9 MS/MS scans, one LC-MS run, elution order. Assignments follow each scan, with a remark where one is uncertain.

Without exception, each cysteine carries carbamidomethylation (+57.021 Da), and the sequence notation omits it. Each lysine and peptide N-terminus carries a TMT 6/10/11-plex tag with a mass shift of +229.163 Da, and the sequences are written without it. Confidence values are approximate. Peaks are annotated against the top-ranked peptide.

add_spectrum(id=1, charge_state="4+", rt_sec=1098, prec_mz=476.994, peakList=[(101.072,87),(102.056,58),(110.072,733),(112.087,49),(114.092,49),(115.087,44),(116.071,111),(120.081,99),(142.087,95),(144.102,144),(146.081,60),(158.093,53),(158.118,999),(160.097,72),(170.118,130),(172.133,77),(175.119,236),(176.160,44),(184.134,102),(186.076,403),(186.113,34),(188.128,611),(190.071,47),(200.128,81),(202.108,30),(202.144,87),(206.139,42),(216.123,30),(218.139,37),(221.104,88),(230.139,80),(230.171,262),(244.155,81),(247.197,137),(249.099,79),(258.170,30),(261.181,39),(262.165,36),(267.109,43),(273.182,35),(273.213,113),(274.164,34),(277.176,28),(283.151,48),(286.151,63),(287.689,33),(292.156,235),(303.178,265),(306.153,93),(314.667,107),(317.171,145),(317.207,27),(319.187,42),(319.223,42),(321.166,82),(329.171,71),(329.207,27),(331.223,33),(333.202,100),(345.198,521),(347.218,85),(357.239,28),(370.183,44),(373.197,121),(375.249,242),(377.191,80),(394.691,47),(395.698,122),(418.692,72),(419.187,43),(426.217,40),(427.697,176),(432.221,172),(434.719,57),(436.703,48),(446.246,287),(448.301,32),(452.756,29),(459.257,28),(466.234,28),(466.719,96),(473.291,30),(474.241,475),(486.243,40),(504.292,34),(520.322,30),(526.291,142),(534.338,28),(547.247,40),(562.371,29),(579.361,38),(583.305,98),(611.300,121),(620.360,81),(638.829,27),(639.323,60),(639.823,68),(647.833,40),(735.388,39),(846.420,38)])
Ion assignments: 175.12 (y1); 303.18 (y2); 432.22 (y3); 547.25 (y4); 452.76 (y5++); 526.29 (y6++); 647.83 (y8++); 345.20 (b1); 474.24 (b2); 611.30 (b3); 306.15 (b3++); 370.18 (b4++); 427.70 (b5++); 158.09 (y1-NH3); 286.15 (y2-NH3); 638.83 (y8-H2O++); 639.32 (y8-NH3++); 418.69 (b5-H2O++); 419.19 (b5-NH3++); 446.25 (a2); 583.31 (a3); 620.36 (internal DFK); 735.39 (internal DFKD); 101.07 (imm(Q)); 102.06 (imm(E)); 110.07 (imm(H)); 112.09 (imm(R-NH3)); 120.08 (imm(F)); 230.17 (intact tag); 639.82 (y8-NH3++ iso1)
Call: DEHQDFKDEQR [99%]
Mods: only the fixed ones | Cleavages seen: 10 of 10 | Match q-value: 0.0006 | From protein: Small ribosomal subunit protein mS33 (Mrps33, Q9D2R8) | Protein positions: 73-83 | Precursor neutral mass: 1903.947 Da | Order taken from the database: none

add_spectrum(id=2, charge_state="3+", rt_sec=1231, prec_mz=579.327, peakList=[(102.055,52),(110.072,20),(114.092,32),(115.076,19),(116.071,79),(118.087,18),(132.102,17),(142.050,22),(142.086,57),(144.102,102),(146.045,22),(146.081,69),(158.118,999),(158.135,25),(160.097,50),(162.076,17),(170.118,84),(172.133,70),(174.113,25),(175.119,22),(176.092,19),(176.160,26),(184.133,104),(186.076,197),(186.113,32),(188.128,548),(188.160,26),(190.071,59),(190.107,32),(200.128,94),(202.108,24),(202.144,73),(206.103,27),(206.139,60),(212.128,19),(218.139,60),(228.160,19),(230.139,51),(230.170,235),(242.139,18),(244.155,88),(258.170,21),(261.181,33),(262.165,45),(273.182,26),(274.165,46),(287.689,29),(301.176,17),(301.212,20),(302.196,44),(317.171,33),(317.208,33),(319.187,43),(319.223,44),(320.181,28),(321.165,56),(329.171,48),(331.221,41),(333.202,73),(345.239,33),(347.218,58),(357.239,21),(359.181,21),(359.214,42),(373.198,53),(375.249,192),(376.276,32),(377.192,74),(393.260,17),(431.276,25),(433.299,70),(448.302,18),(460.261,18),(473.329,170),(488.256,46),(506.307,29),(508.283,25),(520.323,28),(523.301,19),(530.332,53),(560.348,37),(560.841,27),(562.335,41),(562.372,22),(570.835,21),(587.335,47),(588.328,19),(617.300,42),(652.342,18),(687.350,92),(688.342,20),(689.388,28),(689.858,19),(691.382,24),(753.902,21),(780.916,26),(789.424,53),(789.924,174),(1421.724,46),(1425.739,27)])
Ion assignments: 376.28 (y1); 433.30 (y2); 562.34 (y3); 691.38 (y4); 560.35 (y6++); 689.39 (y8++); 359.21 (b1); 488.26 (b2); 617.30 (b3); 688.34 (b4); 523.30 (b5++); 652.34 (b7++); 331.22 (a1); 460.26 (a2); 102.06 (imm(E)); 230.17 (intact tag)
Call: EEEAKEEGK [90%]
Mods: only the fixed ones | Cleavages seen: 8 of 8 | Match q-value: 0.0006 | From protein: Uncharacterized protein C4orf54 homolog (E0CYV9) | Protein positions: 1229-1237 | Precursor neutral mass: 1734.959 Da | Order taken from the database: none

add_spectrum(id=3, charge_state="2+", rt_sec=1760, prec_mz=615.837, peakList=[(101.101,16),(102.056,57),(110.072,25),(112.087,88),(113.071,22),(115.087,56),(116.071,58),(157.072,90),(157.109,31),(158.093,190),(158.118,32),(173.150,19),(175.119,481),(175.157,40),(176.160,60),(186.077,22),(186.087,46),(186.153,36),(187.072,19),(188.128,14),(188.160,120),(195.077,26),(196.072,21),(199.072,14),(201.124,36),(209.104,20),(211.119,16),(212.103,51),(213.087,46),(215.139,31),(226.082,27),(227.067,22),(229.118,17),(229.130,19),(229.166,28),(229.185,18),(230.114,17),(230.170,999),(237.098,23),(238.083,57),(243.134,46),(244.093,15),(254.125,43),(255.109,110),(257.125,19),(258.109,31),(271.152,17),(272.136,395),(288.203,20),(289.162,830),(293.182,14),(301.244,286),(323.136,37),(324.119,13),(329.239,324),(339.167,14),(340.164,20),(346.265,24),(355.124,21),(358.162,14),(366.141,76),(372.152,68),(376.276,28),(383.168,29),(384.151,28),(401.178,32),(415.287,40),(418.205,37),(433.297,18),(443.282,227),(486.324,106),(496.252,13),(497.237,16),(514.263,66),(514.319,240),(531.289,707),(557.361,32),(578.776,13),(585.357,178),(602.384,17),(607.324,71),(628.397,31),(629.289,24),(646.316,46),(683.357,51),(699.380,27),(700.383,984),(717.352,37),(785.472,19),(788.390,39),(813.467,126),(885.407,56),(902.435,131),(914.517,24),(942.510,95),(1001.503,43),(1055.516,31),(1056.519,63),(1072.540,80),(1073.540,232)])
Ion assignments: 175.12 (y1); 289.16 (y2); 418.21 (y3); 531.29 (y4); 646.32 (y5); 717.35 (y6); 788.39 (y7); 902.44 (y8); 329.24 (b1); 443.28 (b2); 514.32 (b3); 585.36 (b4); 700.38 (b5); 813.47 (b6); 942.51 (b7); 157.11 (y1-H2O); 158.09 (y1-NH3); 271.15 (y2-H2O); 272.14 (y2-NH3); 401.18 (y3-NH3); 514.26 (y4-NH3); 629.29 (y5-NH3); 885.41 (y8-NH3); 683.36 (b5-NH3); 301.24 (a1); 415.29 (a2); 486.32 (a3); 557.36 (a4); 785.47 (a6); 914.52 (a7); 607.32 (p-NH3++); 186.09 (internal NA); 187.07 (internal AD); 201.12 (internal DI-CO); 215.14 (internal IE-CO); 226.08 (internal EN-H2O); 229.12 (internal DI); 243.13 (internal IE); 244.09 (internal EN); 257.13 (internal NAA); 258.11 (internal AAD); 358.16 (internal DIE); 372.15 (internal NAAD); 102.06 (imm(E)); 112.09 (imm(R-NH3)); 230.17 (intact tag)
Call: VNAADIENR [99%]
Mods: only the fixed ones | Cleavages seen: 8 of 8 | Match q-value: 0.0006 | From protein: Tyrosine-protein phosphatase non-receptor type 6 (Ptpn6, P29351) | Protein positions: 218-226 | Precursor neutral mass: 1229.659 Da | Order taken from the database: none

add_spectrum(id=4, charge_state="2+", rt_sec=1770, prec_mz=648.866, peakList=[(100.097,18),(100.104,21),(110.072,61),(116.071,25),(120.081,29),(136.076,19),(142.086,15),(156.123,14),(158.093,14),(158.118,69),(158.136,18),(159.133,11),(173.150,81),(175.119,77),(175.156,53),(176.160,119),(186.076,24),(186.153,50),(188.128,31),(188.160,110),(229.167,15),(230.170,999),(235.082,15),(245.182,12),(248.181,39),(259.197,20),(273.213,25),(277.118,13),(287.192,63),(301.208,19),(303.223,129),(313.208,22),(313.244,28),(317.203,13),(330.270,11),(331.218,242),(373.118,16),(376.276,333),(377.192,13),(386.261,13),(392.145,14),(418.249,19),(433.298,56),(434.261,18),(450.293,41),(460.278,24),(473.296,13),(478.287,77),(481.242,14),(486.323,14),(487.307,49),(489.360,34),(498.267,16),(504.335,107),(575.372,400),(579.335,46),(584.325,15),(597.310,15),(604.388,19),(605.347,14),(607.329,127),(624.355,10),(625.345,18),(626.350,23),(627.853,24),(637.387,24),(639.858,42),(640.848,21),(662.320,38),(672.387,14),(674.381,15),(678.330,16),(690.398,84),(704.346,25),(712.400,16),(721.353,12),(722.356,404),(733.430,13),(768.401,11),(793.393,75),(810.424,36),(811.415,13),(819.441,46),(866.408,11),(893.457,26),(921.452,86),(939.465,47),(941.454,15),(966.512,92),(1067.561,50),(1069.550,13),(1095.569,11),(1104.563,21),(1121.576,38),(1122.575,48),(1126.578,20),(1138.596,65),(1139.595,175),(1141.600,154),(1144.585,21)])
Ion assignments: 376.28 (y1); 504.34 (y2); 575.37 (y3); 690.40 (y4); 819.44 (y5); 966.51 (y6); 331.22 (b1); 478.29 (b2); 607.33 (b3); 722.36 (b4); 793.39 (b5); 921.45 (b6); 486.32 (y2-H2O); 487.31 (y2-NH3); 672.39 (y4-H2O); 460.28 (b2-H2O); 704.35 (b4-H2O); 303.22 (a1); 450.29 (a2); 579.34 (a3); 893.46 (a6); 639.86 (p-H2O++); 277.12 (internal FE); 392.15 (internal FED); 120.08 (imm(F)); 230.17 (intact tag)
Call: TFEDAQK [99%]
Mods: only the fixed ones | Cleavages seen: 6 of 6 | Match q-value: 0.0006 | From protein: RNA polymerase II-associated factor 1 homolog (Paf1, Q8K2T8) | Protein positions: 182-188 | Precursor neutral mass: 1295.717 Da | Order taken from the database: none

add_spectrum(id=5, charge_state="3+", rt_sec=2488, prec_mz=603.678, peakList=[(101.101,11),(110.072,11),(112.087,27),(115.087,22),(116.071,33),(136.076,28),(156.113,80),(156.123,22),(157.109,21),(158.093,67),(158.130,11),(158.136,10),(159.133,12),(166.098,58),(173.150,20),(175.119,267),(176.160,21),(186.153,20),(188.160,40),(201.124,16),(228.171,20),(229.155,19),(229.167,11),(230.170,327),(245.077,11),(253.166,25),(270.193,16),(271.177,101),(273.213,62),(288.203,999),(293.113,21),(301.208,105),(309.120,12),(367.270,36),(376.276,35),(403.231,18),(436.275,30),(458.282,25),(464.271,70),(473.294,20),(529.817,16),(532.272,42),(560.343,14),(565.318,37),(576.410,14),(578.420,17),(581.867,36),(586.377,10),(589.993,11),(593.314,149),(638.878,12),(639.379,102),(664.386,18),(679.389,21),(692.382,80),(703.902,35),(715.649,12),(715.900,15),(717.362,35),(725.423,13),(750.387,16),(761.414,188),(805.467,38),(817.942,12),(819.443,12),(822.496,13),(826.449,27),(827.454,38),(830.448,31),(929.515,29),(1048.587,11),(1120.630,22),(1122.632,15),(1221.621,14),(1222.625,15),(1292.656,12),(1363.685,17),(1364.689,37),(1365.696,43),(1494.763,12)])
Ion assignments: 175.12 (y1); 288.20 (y2); 403.23 (y3); 532.27 (y4); 301.21 (b1); 464.27 (b2); 593.31 (b3); 692.38 (b4); 805.47 (b5); 581.87 (b6++); 639.38 (b7++); 703.90 (b8++); 761.41 (b9++); 157.11 (y1-H2O); 158.09 (y1-NH3); 270.19 (y2-H2O); 271.18 (y2-NH3); 273.21 (a1); 436.28 (a2); 565.32 (a3); 664.39 (a4); 245.08 (internal DE); 293.11 (internal YE); 473.29 (internal KD); 586.38 (internal LKD); 717.36 (internal KDED); 112.09 (imm(R-NH3)); 136.08 (imm(Y)); 230.17 (intact tag)
Call: AYEVLKDEDLR [99%]
Mods: only the fixed ones | Cleavages seen: 10 of 10 | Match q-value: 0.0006 | From protein: DnaJ homolog subfamily C member 10 (Dnajc10, Q9DC23) | Protein positions: 83-93 | Precursor neutral mass: 1808.012 Da | Order taken from the database: none

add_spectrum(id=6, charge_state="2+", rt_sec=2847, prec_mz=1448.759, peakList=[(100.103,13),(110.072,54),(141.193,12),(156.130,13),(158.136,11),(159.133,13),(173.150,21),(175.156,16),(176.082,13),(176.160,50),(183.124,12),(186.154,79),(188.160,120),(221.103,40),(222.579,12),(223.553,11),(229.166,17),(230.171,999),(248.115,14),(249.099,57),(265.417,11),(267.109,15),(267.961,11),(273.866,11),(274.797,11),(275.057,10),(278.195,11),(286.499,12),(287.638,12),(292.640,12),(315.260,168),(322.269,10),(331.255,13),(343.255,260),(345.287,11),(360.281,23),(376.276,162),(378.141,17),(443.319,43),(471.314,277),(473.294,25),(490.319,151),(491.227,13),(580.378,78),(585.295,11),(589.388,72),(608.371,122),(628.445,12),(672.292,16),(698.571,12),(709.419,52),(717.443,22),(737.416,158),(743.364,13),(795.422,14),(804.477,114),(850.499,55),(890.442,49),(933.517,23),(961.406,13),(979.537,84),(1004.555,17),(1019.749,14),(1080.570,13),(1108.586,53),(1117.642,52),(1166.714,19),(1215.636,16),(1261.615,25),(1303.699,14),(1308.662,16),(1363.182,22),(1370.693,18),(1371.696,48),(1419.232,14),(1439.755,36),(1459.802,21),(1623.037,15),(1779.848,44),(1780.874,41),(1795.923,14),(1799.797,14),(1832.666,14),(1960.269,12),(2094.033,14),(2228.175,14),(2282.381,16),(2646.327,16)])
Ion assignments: 376.28 (y1); 490.32 (y2); 589.39 (y3); 717.44 (y4); 804.48 (y5); 933.52 (y6); 1004.56 (y7); 1117.64 (y8); 1303.70 (y10); 1459.80 (y11); 343.26 (b1); 471.31 (b2); 608.37 (b3); 737.42 (b4); 850.50 (b5); 979.54 (b6); 1108.59 (b7); 1308.66 (b9); 890.44 (b13++); 473.29 (y2-NH3); 1215.64 (y9-NH3); 315.26 (a1); 443.32 (a2); 580.38 (a3); 709.42 (a4); 1439.76 (p-H2O++); 249.10 (internal HE-H2O); 267.11 (internal HE); 110.07 (imm(H)); 230.17 (intact tag)
Call: IQHELEEAEERADIAESQVNK [50%]; else LQHELEEAEERADIAESQVNK [50%]
The sequence fits with Ile and with Leu.
Precursor neutral mass: 2895.503 Da

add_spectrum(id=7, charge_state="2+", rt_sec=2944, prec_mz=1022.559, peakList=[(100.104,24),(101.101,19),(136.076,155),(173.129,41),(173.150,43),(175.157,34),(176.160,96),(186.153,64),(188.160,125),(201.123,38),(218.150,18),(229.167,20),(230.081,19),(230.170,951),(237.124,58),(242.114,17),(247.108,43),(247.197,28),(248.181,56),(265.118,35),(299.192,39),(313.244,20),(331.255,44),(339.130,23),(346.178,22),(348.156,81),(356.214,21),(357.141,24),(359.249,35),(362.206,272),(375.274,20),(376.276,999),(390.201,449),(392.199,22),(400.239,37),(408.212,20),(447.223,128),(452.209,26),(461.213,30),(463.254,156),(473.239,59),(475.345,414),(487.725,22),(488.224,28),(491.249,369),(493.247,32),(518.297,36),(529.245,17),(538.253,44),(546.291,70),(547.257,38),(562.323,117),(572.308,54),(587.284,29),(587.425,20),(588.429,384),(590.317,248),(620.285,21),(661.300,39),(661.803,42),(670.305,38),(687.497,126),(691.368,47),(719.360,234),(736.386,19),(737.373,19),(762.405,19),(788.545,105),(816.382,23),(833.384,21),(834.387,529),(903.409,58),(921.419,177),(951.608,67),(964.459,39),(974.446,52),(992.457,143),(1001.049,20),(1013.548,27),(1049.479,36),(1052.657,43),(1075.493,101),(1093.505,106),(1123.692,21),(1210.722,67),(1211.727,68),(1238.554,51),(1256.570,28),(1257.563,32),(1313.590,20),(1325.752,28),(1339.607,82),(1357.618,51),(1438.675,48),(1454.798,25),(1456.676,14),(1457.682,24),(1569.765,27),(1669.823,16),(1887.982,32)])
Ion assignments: 376.28 (y1); 475.35 (y2); 588.43 (y3); 687.50 (y4); 788.55 (y5); 951.61 (y6); 1052.66 (y7); 1123.69 (y8); 1210.72 (y9); 1325.75 (y10); 1454.80 (y11); 390.20 (b1); 491.25 (b2); 590.32 (b3); 719.36 (b4); 834.39 (b5); 921.42 (b6); 992.46 (b7); 1093.51 (b8); 1256.57 (b9); 1357.62 (b10); 1456.68 (b11); 1569.77 (b12); 359.25 (y1-NH3); 473.24 (b2-H2O); 572.31 (b3-H2O); 816.38 (b5-H2O); 903.41 (b6-H2O); 974.45 (b7-H2O); 1075.49 (b8-H2O); 1238.55 (b9-H2O); 1339.61 (b10-H2O); 1438.68 (b11-H2O); 362.21 (a1); 463.25 (a2); 562.32 (a3); 691.37 (a4); 964.46 (a7); 1013.55 (p-H2O++); 173.13 (internal TV-CO); 201.12 (internal TV); 237.12 (internal TY-CO); 247.11 (internal TY-H2O); 265.12 (internal TY); 136.08 (imm(Y)); 230.17 (intact tag); 1211.73 (y9 iso1); 1257.56 (b9 iso1); 1457.68 (b11 iso1)
Call: CTVEDSATYTVLVK [99%]
Mods: only the fixed ones | Cleavages seen: 13 of 13 | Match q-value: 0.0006 | From protein: Myomesin-3 (Myom3, A2ABU4) | Protein positions: 220-233 | Precursor neutral mass: 2043.103 Da | Order taken from the database: none

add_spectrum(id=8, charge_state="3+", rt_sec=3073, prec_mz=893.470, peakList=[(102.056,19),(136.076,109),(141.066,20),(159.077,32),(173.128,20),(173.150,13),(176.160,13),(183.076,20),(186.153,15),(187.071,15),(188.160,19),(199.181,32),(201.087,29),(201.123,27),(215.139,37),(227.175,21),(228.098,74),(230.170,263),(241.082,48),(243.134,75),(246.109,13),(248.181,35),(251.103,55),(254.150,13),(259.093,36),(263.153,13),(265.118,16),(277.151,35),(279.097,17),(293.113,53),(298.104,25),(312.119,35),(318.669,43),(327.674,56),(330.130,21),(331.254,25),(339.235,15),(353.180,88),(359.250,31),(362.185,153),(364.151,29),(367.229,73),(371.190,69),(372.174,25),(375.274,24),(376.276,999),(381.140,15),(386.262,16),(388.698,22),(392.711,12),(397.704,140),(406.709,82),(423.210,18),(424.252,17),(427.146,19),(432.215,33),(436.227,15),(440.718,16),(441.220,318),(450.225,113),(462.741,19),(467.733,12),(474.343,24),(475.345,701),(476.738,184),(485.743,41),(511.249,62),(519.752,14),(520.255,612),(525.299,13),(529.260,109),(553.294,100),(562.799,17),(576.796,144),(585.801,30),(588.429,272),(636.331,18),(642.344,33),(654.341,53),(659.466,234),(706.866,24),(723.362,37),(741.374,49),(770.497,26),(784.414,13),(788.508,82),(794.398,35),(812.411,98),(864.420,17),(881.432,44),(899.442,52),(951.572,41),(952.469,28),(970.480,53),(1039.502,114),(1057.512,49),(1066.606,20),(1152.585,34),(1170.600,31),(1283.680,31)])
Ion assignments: 376.28 (y1); 475.35 (y2); 588.43 (y3); 659.47 (y4); 788.51 (y5); 951.57 (y6); 1066.61 (y7); 367.23 (b1); 424.25 (b2); 553.29 (b3); 277.15 (b3++); 654.34 (b4); 327.67 (b4++); 741.37 (b5); 371.19 (b5++); 812.41 (b6); 406.71 (b6++); 899.44 (b7); 450.23 (b7++); 970.48 (b8); 485.74 (b8++); 1057.51 (b9); 529.26 (b9++); 1170.60 (b10); 585.80 (b10++); 1283.68 (b11); 642.34 (b11++); 706.87 (b12++); 864.42 (b15++); 359.25 (y1-NH3); 770.50 (y5-H2O); 636.33 (b4-H2O); 318.67 (b4-H2O++); 723.36 (b5-H2O); 362.19 (b5-H2O++); 794.40 (b6-H2O); 397.70 (b6-H2O++); 881.43 (b7-H2O); 441.22 (b7-H2O++); 952.47 (b8-H2O); 476.74 (b8-H2O++); 1039.50 (b9-H2O); 520.26 (b9-H2O++); 1152.59 (b10-H2O); 576.80 (b10-H2O++); 339.24 (a1); 525.30 (a3); 784.41 (a6); 141.07 (internal SA-H2O); 159.08 (internal SA); 173.13 (internal SL-CO); 183.08 (internal EA-H2O); 187.07 (internal GE); 199.18 (internal LL-CO); 201.09 (internal EA); 201.12 (internal SL); 215.14 (internal LE-CO); 227.18 (internal LL); 228.10 (internal SAS-H2O); 241.08 (internal EE-H2O); 243.13 (internal LE); 246.11 (internal SAS); 251.10 (internal DY-CO); 259.09 (internal EE); 265.12 (internal YE-CO); 279.10 (internal DY); 293.11 (internal YE); 312.12 (internal EEA-H2O); 330.13 (internal EEA); 364.15 (internal YEA); 372.17 (internal LEE); 102.06 (imm(E)); 136.08 (imm(Y)); 230.17 (intact tag)
Call: HGETSASASLLEEADYEALVK [99%]
Mods: only the fixed ones | Cleavages seen: 19 of 20 | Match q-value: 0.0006 | From protein: Titin (Ttn, A2ASS6) | Protein positions: 1164-1184 | Precursor neutral mass: 2677.388 Da | Order taken from the database: E13-A14

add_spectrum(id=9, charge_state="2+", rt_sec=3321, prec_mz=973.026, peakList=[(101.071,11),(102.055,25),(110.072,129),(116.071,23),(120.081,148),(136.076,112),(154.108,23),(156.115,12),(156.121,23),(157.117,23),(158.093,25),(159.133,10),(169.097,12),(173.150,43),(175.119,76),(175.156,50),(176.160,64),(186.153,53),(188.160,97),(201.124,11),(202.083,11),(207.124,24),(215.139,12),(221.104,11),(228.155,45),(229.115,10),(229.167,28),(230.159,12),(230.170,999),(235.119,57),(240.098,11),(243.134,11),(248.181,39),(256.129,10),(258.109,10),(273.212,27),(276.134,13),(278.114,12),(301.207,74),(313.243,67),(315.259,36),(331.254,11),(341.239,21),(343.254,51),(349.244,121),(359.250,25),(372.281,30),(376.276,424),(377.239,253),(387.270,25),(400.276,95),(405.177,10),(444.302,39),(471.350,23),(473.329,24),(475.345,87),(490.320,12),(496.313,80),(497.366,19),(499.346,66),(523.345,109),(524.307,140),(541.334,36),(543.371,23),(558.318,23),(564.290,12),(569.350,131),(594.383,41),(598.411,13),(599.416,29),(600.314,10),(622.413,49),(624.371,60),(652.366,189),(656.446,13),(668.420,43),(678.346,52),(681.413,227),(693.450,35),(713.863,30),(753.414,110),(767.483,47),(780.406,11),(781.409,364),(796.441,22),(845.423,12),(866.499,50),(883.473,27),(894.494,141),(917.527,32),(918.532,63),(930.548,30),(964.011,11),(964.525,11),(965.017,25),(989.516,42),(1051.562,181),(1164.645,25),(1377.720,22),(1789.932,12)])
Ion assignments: 376.28 (y1); 523.35 (y2); 594.38 (y3); 681.41 (y4); 796.44 (y5); 883.47 (y6); 1051.56 (y8); 1164.65 (y9); 377.24 (b1); 524.31 (b2); 652.37 (b3); 781.41 (b4); 894.49 (b5); 359.25 (y1-NH3); 349.24 (a1); 496.31 (a2); 624.37 (a3); 753.41 (a4); 866.50 (a5); 169.10 (internal PA); 215.14 (internal EL-CO); 240.10 (internal QE-H2O); 243.13 (internal EL); 256.13 (internal PAS); 258.11 (internal QE); 276.13 (internal FQ); 405.18 (internal FQE); 101.07 (imm(Q)); 102.06 (imm(E)); 120.08 (imm(F)); 230.17 (intact tag)
Call: FFQELPASDSAFK [99%]
Mods: only the fixed ones | Cleavages seen: 11 of 12 | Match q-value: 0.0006 | From protein: Pyridoxal-dependent decarboxylase domain-containing protein 1 (Pdxdc1, Q99K01) | Protein positions: 394-406 | Precursor neutral mass: 1944.037 Da | Order taken from the database: P6-A7

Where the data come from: Sample species: Mus musculus. Sample conditions: strain: C57BL/6 background; material: tibialis anterior muscle; health: mixed: healthy and Duchenne muscular dystrophy models; time: 16 weeks of age; multiplexed genotypes: wild type, mdx, mdx52 (3 mice each); fraction: IEF fraction 38. Protease: trypsin. Precursors were fragmented using HCD; instrument: Q Exactive.